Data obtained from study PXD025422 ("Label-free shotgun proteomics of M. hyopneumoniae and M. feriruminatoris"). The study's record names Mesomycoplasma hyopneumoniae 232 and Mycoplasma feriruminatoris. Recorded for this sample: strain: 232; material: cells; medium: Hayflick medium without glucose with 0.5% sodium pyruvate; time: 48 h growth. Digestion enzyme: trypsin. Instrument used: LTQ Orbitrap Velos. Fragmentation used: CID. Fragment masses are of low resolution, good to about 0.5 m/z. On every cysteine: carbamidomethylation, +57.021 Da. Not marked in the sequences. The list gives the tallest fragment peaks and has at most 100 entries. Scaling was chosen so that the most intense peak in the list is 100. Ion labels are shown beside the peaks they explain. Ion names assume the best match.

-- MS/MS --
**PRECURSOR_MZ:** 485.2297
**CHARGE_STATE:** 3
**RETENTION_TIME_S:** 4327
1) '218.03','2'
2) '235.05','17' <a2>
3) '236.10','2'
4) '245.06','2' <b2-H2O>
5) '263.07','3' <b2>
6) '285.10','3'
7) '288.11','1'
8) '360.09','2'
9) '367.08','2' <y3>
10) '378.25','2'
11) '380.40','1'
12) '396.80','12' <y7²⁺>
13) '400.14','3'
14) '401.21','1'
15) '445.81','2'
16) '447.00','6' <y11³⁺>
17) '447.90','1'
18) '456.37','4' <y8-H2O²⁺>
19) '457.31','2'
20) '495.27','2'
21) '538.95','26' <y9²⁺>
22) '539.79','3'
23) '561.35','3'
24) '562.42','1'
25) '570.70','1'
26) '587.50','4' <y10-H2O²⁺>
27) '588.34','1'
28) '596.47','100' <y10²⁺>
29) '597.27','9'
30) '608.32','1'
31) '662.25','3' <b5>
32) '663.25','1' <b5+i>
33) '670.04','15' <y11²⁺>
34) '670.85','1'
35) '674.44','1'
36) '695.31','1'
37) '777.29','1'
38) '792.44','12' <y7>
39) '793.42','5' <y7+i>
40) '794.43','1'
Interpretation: N(+0.98)FDFHPSIQGYK
Chance of being right: 98%
Elemental formula: C68H92N16O20
Matched intensity: 81%
Backbone bonds with an ion: 5 of 11
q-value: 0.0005
Protein match: Surface lipoprotein (p65, Q5ZZN0)
Protein positions: 320-331
Stretches of unproven order: F4-H5, P6-Q9, G10-K12